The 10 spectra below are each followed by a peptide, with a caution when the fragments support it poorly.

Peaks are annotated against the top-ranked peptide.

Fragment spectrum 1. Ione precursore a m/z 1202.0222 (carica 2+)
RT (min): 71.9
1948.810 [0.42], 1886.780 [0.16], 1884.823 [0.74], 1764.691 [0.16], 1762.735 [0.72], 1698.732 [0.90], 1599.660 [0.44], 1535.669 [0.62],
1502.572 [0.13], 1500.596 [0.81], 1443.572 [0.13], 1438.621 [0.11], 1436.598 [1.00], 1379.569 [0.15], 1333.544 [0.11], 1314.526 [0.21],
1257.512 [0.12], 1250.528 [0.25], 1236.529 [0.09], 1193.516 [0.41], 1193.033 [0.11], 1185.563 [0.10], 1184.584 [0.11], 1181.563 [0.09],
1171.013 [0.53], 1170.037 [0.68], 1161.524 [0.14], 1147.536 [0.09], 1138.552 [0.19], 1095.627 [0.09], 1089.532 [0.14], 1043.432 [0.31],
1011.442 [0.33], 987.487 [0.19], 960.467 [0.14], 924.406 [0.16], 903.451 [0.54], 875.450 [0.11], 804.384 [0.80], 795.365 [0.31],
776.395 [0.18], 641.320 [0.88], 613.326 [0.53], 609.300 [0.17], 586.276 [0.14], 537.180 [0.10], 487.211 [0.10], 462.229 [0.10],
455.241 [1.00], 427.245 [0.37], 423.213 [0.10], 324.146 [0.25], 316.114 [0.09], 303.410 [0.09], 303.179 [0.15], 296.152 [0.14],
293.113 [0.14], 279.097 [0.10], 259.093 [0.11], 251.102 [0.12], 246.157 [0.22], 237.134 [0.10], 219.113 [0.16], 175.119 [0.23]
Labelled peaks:
* 175.119 = y1
* 219.113 = b2
* 237.134 = int(VH)
* 246.157 = y2
* 296.152 = int(HW-CO)
* 316.114 = int(E(cam)E)
* 324.146 = int(HW)
* 423.213 = int(VHW)
* 427.245 = a4
* 455.241 = b4
* 462.229 = y4
* 487.211 = int(HWY)
* 586.276 = int(VHWY)
* 609.300 = y5
* 613.326 = a5
* 641.320 = b5
* 795.365 = y7
* 804.384 = b6
* 903.451 = b7
* 924.406 = y8
* 960.467 = b8
* 1011.442 = y17-CH4SO^2
* 1043.432 = y17^2
* 1193.516 = precursor-NH3^2
* 1250.528 = y11-CH4SO
* 1257.512 = y10
* 1314.526 = y11
* 1379.569 = y12-CH4SO
* 1436.598 = y13-CH4SO
* 1443.572 = y12
* 1500.596 = y13
* 1535.669 = y14-CH4SO
* 1599.660 = y14
* 1698.732 = y15-CH4SO
* 1762.735 = y15
* 1948.810 = y16
Potential peptides: {"AFVHWYVGEGM(ox)E(cam)EGEFSEAR": "medium, 70%"}

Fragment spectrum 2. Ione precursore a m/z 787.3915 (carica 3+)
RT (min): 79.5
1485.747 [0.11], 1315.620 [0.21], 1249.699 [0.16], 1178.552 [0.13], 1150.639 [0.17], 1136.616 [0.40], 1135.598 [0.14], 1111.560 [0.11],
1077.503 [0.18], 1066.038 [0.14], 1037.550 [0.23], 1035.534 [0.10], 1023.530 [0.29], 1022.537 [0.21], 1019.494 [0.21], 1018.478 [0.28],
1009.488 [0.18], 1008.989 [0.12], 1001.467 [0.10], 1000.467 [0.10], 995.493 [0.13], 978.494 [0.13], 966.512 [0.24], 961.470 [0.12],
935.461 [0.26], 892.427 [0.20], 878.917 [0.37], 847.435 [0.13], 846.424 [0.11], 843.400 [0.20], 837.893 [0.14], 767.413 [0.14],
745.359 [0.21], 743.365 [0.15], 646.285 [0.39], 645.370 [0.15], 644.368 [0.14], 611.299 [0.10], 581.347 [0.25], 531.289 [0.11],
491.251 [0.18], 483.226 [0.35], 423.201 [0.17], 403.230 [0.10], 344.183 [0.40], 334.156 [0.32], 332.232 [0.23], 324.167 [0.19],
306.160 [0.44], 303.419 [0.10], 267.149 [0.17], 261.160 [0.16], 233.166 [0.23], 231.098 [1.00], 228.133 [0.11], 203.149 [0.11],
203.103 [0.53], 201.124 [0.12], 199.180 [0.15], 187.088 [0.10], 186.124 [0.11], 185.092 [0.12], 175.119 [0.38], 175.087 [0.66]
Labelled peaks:
* 203.103 = a2
* 231.098 = b2
* 332.232 = y3
* 344.183 = b3
* 483.226 = y4
* 491.251 = b4
* 646.285 = y5
* 743.365 = y13^2
* 745.359 = y6
* 843.400 = y15^2
* 878.917 = y16^2
* 892.427 = y7
* 935.461 = y17^2
* 1000.467 = y18-NH3^2
* 1008.989 = y18^2
* 1009.488 = y18^2+i
* 1077.503 = y9
* 1178.552 = y10
* 1315.620 = y11
Potential peptides: {"TELFIAAEGIHTGQFVYC(triox)GKK": "fairly high, 85%"}

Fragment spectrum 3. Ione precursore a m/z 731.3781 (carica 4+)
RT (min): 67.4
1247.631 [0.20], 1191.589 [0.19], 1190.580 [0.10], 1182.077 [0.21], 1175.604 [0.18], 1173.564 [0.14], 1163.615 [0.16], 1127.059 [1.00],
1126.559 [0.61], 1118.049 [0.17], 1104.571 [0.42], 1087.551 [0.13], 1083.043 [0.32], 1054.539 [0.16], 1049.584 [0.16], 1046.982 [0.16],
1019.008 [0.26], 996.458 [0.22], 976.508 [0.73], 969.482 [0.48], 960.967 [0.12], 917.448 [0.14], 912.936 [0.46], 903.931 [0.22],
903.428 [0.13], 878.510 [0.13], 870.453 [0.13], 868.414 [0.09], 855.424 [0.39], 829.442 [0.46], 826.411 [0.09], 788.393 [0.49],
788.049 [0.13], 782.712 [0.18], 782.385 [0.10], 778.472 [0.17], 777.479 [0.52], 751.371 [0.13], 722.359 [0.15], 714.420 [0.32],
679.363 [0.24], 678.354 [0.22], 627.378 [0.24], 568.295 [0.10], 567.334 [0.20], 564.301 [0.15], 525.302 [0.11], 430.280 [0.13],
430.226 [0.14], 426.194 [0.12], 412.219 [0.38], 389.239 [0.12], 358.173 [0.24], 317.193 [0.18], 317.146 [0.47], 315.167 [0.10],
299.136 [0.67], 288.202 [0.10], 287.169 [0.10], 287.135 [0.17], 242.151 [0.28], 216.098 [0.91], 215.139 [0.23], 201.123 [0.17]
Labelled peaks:
* 215.139 = int(TI)
* 216.098 = b2
* 242.151 = int(IQ)
* 299.136 = b3-H2O
* 315.167 = int(SGAV)
* 317.146 = b3
* 317.193 = y3
* 389.239 = y7^2
* 412.219 = b4-H2O
* 430.226 = b4
* 430.280 = y4
* 525.302 = y10^2
* 567.334 = y5
* 722.359 = y20^3
* 751.371 = y21^3
* 777.479 = y7
* 855.424 = y15^2
* 878.510 = y8
* 903.931 = y16-H2O^2
* 912.936 = y16^2
* 960.967 = y17-NH3^2
* 969.482 = y17^2
* 1019.008 = y18^2
* 1049.584 = y10
* 1054.539 = y19^2
* 1083.043 = y20^2
* 1118.049 = y21-NH3^2
* 1126.559 = y21^2
* 1127.059 = y21^2+i
* 1163.615 = y11
* 1182.077 = y22-NH3^2
* 1190.580 = y22^2
Potential peptides: {"SQTIIQSGAVIDC(cam)ED(me)KNGNTPLHIAAR": "very low, 35%", "SQTIIQSGAVIDC(cam)E(me)DKNGNTPLHIAAR": "very low, 30%", "SQTIIQSGAVIDC(cam)EDK(me)NGNTPLHIAAR": "very low, 25%"}
These differ only in where the modification sits.

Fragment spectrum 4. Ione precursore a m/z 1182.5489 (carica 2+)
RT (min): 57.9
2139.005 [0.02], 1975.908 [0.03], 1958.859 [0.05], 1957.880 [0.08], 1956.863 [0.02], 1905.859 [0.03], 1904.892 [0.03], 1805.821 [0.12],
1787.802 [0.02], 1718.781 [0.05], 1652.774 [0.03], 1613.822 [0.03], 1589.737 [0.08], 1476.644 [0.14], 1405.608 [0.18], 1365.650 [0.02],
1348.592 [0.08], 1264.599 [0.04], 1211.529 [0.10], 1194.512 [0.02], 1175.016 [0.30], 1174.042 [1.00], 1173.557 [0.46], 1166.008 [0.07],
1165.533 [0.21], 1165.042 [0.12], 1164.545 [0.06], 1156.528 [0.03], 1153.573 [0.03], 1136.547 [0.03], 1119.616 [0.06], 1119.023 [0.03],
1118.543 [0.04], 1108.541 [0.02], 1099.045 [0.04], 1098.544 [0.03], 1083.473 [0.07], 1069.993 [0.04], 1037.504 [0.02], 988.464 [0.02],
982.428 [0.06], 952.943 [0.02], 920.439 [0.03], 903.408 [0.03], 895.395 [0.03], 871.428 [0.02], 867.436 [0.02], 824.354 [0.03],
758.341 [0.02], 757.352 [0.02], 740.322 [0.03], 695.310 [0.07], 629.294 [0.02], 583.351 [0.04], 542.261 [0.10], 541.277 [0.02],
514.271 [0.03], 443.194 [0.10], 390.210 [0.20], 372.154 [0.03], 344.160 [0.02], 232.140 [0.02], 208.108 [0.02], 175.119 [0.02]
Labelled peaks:
* 175.119 = y1
* 208.108 = b2-H2O
* 232.140 = y2
* 372.154 = b3-NH3
* 390.210 = y4
* 443.194 = b4-NH3
* 541.277 = b5-H2O
* 542.261 = b5-NH3
* 629.294 = b6-NH3
* 695.310 = y6
* 757.352 = b7-H2O
* 758.341 = b7-NH3
* 824.354 = y7
* 871.428 = b8-NH3
* 895.395 = y8
* 903.408 = y17^2
* 952.943 = y18^2
* 982.428 = y9
* 988.464 = y19^2
* 1069.993 = y20^2
* 1083.473 = y10
* 1136.547 = b11-NH3
* 1153.573 = b11
* 1173.557 = precursor-H2O^2
* 1174.042 = precursor-NH3^2
* 1194.512 = y11-NH3
* 1211.529 = y11
* 1264.599 = b12-NH3
* 1348.592 = y12
* 1365.650 = b13-NH3
* 1405.608 = y13
* 1476.644 = y14
* 1589.737 = y15
* 1652.774 = b16-NH3
* 1718.781 = y16
* 1787.802 = y17-H2O
* 1805.821 = y17
* 1904.892 = y18
* 1956.863 = b18-H2O
* 1957.880 = b18-NH3
* 1958.859 = y19-NH3
* 1975.908 = y19
* 2139.005 = y20
Potential peptides: {"QPYAVSELAGHQTSAESW(diox)GTGR": "fairly high, 90%"}

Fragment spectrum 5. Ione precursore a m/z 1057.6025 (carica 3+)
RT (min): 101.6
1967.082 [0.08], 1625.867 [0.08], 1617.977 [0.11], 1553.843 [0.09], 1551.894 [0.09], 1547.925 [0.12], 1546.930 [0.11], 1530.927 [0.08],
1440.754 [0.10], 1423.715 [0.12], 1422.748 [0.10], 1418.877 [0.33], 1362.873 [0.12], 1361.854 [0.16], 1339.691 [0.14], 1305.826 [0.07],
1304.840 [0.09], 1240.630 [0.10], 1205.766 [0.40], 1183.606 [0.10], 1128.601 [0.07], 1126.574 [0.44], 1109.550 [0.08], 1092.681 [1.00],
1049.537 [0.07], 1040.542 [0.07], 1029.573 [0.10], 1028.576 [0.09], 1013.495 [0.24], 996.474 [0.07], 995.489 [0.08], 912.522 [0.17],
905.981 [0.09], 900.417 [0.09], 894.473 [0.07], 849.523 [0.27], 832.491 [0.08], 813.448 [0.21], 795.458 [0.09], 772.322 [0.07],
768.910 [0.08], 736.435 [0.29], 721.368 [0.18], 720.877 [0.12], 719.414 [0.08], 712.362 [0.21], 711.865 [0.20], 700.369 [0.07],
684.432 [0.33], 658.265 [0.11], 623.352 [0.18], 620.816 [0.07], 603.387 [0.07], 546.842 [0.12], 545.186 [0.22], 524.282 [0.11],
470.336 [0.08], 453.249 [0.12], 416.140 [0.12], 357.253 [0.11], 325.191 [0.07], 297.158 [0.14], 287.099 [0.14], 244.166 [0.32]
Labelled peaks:
* 244.166 = y2
* 287.099 = b2
* 325.191 = int(LPN)
* 357.253 = y3
* 416.140 = b3
* 453.249 = int(PNIQ)
* 470.336 = y4
* 524.282 = int(PNIQA)
* 545.186 = b4
* 546.842 = y10^2
* 603.387 = y11^2
* 620.816 = b11^2
* 623.352 = int(PNIQAV)
* 658.265 = b5
* 711.865 = b13-H2O^2
* 712.362 = b13-NH3^2
* 720.877 = b13^2
* 768.910 = b14-NH3^2
* 772.322 = b6
* 900.417 = b7
* 995.489 = b8-H2O
* 996.474 = b8-NH3
* 1013.495 = b8
* 1092.681 = y10
* 1109.550 = b9-NH3
* 1126.574 = b9
* 1183.606 = b10
* 1205.766 = y11
* 1240.630 = b11
* 1304.840 = y12
* 1339.691 = b12
* 1361.854 = y13
* 1418.877 = y14
* 1422.748 = b13-H2O
* 1423.715 = b13-NH3
* 1440.754 = b13
* 1546.930 = y15
* 1547.925 = y15+i
* 1553.843 = b14
* 1617.977 = y16
Potential peptides: {"(cam)-NDEELNKLLGGVTIAQGGVLPNIQAVLLPK": "low, 55%", "ND(cam)EELNKLLGGVTIAQGGVLPNIQAVLLPK": "very low, 15%"}
These differ only in where the modification sits.

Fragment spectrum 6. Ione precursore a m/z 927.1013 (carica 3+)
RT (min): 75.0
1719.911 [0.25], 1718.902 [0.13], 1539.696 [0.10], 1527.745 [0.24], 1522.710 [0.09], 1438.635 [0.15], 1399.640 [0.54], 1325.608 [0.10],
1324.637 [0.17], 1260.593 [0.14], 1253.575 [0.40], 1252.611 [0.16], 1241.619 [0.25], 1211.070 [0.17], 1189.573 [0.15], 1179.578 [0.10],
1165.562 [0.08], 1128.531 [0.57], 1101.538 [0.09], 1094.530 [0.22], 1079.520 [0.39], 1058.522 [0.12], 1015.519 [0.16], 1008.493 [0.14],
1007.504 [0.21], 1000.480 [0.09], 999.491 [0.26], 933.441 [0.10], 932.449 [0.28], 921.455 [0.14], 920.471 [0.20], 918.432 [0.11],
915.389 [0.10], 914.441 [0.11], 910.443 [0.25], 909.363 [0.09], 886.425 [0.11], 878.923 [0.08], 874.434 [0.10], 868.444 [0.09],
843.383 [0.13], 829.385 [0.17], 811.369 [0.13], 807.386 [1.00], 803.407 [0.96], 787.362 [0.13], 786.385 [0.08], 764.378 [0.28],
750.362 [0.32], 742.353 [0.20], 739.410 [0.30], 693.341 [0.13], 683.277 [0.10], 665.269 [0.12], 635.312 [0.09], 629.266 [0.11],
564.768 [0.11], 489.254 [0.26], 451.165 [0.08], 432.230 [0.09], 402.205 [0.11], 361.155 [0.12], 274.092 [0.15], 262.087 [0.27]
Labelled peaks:
* 693.341 = y5
* 764.378 = y6
* 1325.608 = y11
* 1527.745 = y13
Potential peptides: {"KDLYANN(deam)VMSGGTTMYPGIADRM(ox)QK at M+1": "very low, 25%", "KDLYAN(deam)NVMSGGTTMYPGIADRM(ox)QK at M+1": "very low, 25%", "KDLYANNVMSGGTTMYPGIADRM(ox)QK at M+2": "very low, 5%"}
Deamidation and a 13C precursor both add about 1 Da.

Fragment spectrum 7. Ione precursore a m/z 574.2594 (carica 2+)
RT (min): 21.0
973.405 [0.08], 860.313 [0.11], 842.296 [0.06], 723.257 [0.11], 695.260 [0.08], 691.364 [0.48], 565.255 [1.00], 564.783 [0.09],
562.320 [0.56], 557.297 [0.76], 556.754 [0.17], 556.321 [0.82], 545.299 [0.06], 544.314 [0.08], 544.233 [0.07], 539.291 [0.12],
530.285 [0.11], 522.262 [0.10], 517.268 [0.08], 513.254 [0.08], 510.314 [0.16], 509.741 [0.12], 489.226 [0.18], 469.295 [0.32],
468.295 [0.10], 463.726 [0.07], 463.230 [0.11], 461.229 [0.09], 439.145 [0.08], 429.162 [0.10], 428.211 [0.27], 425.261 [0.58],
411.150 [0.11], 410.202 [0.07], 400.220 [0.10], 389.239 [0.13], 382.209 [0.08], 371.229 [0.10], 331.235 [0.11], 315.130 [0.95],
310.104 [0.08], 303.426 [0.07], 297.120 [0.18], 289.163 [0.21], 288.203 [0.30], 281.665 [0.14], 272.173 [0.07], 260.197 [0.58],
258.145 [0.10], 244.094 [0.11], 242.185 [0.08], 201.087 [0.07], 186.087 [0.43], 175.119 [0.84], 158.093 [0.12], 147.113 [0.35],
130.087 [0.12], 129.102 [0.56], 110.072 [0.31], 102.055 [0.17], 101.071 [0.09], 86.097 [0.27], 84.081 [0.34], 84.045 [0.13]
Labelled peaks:
* 84.045 = Imm-E-H2O
* 86.097 = Imm-L/I
* 102.055 = a1
* 110.072 = Imm-H
* 158.093 = y1-NH3
* 175.119 = y1
* 281.665 = y4^2
* 288.203 = y2
* 310.104 = b3-H2O
* 425.261 = y3
* 439.145 = b4-H2O
* 461.229 = y7^2
* 509.741 = y8^2
* 544.314 = y4-H2O
* 545.299 = y4-NH3
* 562.320 = y4
* 565.255 = precursor-H2O^2
* 691.364 = y5
* 695.260 = a6
* 723.257 = b6
* 860.313 = b7
* 973.405 = b8
Potential peptides: {"ED(-h2o)TEEHHLR": "fairly high, 85%"}

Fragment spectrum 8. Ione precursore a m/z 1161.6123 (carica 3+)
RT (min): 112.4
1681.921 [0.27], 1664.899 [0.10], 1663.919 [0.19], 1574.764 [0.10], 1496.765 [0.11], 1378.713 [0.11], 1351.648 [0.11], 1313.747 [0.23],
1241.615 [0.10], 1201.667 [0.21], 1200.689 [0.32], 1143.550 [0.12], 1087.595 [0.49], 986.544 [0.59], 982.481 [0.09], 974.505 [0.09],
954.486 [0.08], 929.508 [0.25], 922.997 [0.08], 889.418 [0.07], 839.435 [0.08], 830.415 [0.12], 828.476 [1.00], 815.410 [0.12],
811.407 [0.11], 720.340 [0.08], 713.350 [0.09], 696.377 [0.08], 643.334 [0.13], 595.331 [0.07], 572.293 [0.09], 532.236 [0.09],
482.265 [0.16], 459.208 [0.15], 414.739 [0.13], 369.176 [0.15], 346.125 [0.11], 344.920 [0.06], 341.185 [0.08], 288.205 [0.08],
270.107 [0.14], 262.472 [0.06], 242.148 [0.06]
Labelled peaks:
* 270.107 = int(PGD)
* 346.125 = b3
* 369.176 = int(PGDV)
* 414.739 = y8^2
* 459.208 = b4
* 572.293 = b5
* 643.334 = b6
* 811.407 = b7-H2O
* 828.476 = y8
* 922.997 = y18^2
* 929.508 = y9
* 986.544 = y10
* 1087.595 = y11
* 1143.550 = b10
* 1200.689 = y12
* 1313.747 = y13
* 1663.919 = y17-H2O
* 1664.899 = y17-NH3
* 1681.921 = y17
Potential peptides: {"TEDLIAWVSQFVTFYPGDVILTGTPPGVGVFR at M+1": "fairly high, 90%"}

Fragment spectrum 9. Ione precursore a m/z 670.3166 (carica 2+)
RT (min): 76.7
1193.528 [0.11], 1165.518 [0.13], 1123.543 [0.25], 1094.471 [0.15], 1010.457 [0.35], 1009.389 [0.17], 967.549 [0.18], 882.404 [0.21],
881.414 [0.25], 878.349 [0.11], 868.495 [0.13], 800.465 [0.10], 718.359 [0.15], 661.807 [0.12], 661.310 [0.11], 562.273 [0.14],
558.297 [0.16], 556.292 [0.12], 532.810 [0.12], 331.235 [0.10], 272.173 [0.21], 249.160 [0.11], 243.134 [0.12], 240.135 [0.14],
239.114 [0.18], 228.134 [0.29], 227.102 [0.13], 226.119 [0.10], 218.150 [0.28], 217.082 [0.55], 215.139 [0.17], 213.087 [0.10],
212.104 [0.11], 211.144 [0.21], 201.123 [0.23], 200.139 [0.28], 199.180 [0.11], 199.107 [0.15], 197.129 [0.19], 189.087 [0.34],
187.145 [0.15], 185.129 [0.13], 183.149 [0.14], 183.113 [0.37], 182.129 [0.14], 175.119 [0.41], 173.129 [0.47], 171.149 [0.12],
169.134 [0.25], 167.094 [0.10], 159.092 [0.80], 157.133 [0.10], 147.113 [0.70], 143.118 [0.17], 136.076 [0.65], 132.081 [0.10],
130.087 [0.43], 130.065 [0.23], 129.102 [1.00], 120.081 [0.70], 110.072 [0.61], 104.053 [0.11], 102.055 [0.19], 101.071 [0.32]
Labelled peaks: none made
Potential peptides: unassigned

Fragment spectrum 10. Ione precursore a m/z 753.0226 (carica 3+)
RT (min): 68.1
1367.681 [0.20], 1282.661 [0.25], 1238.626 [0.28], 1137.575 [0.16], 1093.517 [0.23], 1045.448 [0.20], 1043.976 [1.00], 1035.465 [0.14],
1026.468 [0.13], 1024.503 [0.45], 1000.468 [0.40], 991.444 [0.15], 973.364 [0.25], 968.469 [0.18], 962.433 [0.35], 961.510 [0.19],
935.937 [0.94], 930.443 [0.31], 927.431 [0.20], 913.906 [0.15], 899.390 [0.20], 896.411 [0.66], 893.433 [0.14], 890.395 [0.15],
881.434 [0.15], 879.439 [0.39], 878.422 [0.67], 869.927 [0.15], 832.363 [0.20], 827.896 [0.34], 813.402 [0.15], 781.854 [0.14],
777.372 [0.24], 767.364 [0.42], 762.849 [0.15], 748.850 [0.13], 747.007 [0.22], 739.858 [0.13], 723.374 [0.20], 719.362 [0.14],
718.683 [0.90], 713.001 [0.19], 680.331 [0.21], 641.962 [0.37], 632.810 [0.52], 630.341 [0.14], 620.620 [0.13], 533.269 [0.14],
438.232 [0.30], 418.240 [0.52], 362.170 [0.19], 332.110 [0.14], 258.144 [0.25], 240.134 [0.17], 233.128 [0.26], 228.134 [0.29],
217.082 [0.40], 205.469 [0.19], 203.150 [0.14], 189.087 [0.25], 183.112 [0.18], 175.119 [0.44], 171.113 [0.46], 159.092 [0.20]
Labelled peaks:
* 171.113 = b2
* 175.119 = y1
* 189.087 = int(SE-CO)
* 217.082 = int(SE)
* 240.134 = b3-H2O
* 258.144 = b3
* 332.110 = int(SED)
* 418.240 = y4
* 533.269 = y5
* 680.331 = y6
* 747.007 = precursor-H2O^3
* 767.364 = y7
* 777.372 = y13^2
* 827.896 = y14^2
* 878.422 = y15^2
* 896.411 = y8
* 927.431 = y16-NH3^2
* 935.937 = y16^2
* 991.444 = y17-H2O^2
* 1000.468 = y17^2
* 1024.503 = y9
* 1035.465 = y18-NH3^2
* 1043.976 = y18^2
* 1137.575 = y10
* 1238.626 = y11
* 1367.681 = y12
Potential peptides: {"GLSEDTTE(cam)ETLKESFDGSVR": "medium, 65%", "GLSEDTTEE(cam)TLKESFDGSVR": "very low, 10%"}
These differ only in where the modification sits.

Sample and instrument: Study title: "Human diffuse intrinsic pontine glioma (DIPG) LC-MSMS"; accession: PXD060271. The sample analysed here came from Homo sapiens. Conditions of this sample: material: cells; extract: anti-Flag immunoprecipitation. Digestion enzyme: trypsin. Acquisition: HCD on Q Exactive HF.